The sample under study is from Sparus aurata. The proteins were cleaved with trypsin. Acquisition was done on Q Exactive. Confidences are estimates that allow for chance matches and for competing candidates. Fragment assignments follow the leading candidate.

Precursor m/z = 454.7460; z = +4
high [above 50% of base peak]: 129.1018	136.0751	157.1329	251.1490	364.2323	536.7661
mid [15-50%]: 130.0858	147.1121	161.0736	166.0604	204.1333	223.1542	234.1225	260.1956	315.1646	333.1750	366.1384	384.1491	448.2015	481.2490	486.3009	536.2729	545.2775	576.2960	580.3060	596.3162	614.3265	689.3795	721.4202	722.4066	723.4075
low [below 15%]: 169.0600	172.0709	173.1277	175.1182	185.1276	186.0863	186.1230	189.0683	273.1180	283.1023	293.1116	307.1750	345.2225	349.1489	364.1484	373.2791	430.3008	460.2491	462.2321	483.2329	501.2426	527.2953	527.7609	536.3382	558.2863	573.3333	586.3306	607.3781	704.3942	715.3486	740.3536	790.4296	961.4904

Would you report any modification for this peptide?
The answer is no.

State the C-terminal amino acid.
K = lysine.

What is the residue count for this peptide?
The peptide is 16 residues long.

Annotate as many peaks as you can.
147.1121  y1
204.1333  y2
333.1750  y3
448.2015  y4
576.2960  y5
689.3795  y6
790.4296  y7
961.4904  y9
481.2490  y9++
545.2775  y10++
251.1490  b2
364.2323  b3
527.2953  b4
614.3265  b5
129.1018  y1-H2O
130.0858  y1-NH3
186.1230  y2-H2O
315.1646  y3-H2O
558.2863  y5-H2O
536.2729  y10-H2O++
536.7661  y10-NH3++
596.3162  b5-H2O
223.1542  a2
586.3306  a5
172.0709  internal GN
186.0863  internal QG
273.1180  internal GNT
501.2426  internal HLYS
136.0751  immonium Y

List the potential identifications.
1) IHLYSIQGNTLKDEGK, secure, 99%
Probably co-isolated: GMNAYLLK, charge 2, m/z 455.25; its peaks: b2 189.0683, y2 260.1956, y3 373.2791, y4 536.3382, y5 607.3781, y6 721.4202